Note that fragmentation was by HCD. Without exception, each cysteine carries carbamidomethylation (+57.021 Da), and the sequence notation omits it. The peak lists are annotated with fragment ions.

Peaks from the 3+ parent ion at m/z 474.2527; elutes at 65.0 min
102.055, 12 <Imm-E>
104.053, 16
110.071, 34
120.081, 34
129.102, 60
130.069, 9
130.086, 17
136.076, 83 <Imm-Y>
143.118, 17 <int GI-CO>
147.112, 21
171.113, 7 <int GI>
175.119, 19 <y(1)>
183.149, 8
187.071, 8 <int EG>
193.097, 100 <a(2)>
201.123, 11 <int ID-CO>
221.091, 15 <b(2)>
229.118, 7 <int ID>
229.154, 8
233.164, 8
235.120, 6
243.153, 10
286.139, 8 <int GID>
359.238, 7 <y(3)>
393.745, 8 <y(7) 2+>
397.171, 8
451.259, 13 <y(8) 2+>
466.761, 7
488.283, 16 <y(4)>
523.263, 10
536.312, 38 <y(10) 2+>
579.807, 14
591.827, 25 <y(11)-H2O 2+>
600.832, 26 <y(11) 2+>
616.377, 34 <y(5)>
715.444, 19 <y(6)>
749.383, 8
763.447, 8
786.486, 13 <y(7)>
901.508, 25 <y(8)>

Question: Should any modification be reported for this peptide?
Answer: No, none.

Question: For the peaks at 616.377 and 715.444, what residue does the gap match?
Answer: The gap amounts to 99.067; the matching residue is valine (V) at residue mass 99.068.

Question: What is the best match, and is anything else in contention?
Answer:
  GYEGIDAVKEALR (prob. 99%)